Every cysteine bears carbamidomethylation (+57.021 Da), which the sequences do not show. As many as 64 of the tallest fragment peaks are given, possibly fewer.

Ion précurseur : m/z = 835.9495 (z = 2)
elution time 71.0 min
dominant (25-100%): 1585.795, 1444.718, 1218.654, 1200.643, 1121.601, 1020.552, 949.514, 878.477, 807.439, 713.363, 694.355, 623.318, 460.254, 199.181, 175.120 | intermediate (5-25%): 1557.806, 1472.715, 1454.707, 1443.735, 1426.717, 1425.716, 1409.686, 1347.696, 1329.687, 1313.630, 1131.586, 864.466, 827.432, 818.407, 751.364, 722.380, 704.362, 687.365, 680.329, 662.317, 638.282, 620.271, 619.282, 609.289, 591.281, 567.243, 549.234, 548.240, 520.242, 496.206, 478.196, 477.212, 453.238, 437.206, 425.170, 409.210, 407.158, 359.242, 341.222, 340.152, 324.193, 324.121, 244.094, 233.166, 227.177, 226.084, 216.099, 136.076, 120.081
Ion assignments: 175.120 is y1 +R; 460.254 is y4 +GLD; 623.318 is y5 +Y; 694.355 is y6 +A; 807.439 is y7 +I; 878.477 is y8 +A; 949.514 is y9 +A; 1020.552 is y10 +A; 1121.601 is y11 +T; 1218.654 is y12 +P; 1347.696 is y13 +E; 1444.718 is y14 +N[-17.0265]; 1557.806 is y15 +I; 227.177 is b2 +II; 324.193 is b3 +N[-17.0265]; 453.238 is b4 +E; 722.380 is b7 +PTA; 1200.643 is y12-H2O; 1329.687 is y13-H2O; 704.362 is b7-H2O; 199.181 is a2; 827.432 is precursor-NH3^2+; 324.121 is internal N[-17.0265]EP; 340.152 is internal IN[-17.0265]E; 425.170 is internal N[-17.0265]EPT; 437.206 is internal IN[-17.0265]EP; 136.076 is Y immonium
Sequences that fit:
1. IIN[-17.0265]EPTAAAIAYGLDR | moderate

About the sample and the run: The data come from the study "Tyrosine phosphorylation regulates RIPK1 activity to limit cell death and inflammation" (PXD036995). In terms of species, the sample is from Homo sapiens. Sample details: strain: HEK293T; material: cells; genotype: overexpression of Flag-tagged human RIPK1; treatment: anti-Flag pull-down of Flag-RIPK1; extract: anti-Flag immunoprecipitate, in-gel tryptic digest. The digest was prepared with trypsin. Peptides were fragmented with HCD and the spectra were recorded on Orbitrap Fusion.